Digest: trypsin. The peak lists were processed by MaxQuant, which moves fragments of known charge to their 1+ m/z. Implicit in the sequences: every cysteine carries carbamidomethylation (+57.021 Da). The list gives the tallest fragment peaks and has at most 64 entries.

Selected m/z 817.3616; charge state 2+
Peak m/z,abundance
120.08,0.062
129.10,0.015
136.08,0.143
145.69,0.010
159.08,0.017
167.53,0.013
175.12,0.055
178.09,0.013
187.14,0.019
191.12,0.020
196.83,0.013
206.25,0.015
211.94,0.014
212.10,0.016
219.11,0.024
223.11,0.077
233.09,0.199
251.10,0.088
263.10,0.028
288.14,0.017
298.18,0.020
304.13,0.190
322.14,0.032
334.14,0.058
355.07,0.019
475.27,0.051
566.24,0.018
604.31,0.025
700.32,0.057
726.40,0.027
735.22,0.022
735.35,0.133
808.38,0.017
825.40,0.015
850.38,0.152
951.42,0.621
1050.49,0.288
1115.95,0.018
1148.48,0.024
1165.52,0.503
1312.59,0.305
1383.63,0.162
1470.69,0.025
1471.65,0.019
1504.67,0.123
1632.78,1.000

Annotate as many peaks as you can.
175.12 -> y1, 475.27 -> y4, 604.31 -> y5, 735.35 -> y6, 850.38 -> y7, 951.42 -> y8, 1050.49 -> y9, 1165.52 -> y10, 1312.59 -> y11, 1383.63 -> y12, 251.10 -> b2, 322.14 -> b3, 1148.48 -> y10-NH3, 233.09 -> b2-H2O, 304.13 -> b3-H2O, 223.11 -> a2, 159.08 -> int SA, 191.12 -> int AF-CO, 219.11 -> int AF, 263.10 -> int FD, 334.14 -> int AFD, 120.08 -> imm. F, 136.08 -> imm. Y

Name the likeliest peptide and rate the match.
1. YSAFDVTDMEQTAR (99%)

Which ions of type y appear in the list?
y1, y4, y5, y6, y7, y8, y9, y10, y11 and y12.

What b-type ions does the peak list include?
b2 and b3.